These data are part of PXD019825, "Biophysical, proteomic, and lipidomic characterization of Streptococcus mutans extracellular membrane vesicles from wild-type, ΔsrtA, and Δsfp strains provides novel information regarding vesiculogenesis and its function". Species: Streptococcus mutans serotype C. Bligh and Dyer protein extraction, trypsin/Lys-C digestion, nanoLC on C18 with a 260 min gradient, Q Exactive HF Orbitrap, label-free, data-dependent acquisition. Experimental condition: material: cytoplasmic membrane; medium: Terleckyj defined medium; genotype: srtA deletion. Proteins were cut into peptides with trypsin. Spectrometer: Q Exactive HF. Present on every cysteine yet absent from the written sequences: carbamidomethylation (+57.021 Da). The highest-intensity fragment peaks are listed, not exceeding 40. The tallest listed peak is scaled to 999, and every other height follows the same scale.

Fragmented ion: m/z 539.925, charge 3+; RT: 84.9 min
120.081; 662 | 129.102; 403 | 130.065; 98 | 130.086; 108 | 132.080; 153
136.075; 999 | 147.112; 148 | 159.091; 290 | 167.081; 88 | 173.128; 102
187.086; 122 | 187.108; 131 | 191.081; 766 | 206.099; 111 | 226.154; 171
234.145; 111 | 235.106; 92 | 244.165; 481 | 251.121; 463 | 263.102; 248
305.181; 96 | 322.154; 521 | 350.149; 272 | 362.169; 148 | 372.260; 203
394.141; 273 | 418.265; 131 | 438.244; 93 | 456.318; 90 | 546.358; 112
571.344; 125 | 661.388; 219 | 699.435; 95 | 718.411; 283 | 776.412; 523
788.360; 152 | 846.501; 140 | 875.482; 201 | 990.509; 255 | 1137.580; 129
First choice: YWMFDVN[Deamidated]DKLASK - 0.99
Mods: deamidation on N7
Formula: C75H108N16O22S
Calculated mass: 1616.7545 Da
Backbone bonds with an ion: 11 of 12
Protein match: DUF4430 domain-containing protein (IGS65_004505, A0AAX1K5N0)
Protein positions: 93-105
Observed mass: 1616.753 Da
Order taken from the database: Y1-W2
Fragment ions:
120.081; 662 imm(F) | 129.102; 403 y1-H2O | 130.065; 98 n/a | 130.086; 108 y1-NH3 | 132.080; 153 n/a
136.075; 999 imm(Y) | 147.112; 148 y1 | 159.091; 290 imm(W) | 167.081; 88 n/a | 173.128; 102 n/a
187.086; 122 n/a | 187.108; 131 n/a | 191.081; 766 n/a | 206.099; 111 n/a | 226.154; 171 n/a
234.145; 111 y2 | 235.106; 92 int. FD-CO | 244.165; 481 n/a | 251.121; 463 n/a | 263.102; 248 int. FD
305.181; 96 y3 | 322.154; 521 a2 | 350.149; 272 b2 | 362.169; 148 int. FDV | 372.260; 203 n/a
394.141; 273 int. MFD | 418.265; 131 y4 | 438.244; 93 y8++ | 456.318; 90 n/a | 546.358; 112 y5
571.344; 125 n/a | 661.388; 219 y6 | 699.435; 95 n/a | 718.411; 283 n/a | 776.412; 523 y7
788.360; 152 n/a | 846.501; 140 n/a | 875.482; 201 y8 | 990.509; 255 y9 | 1137.580; 129 y10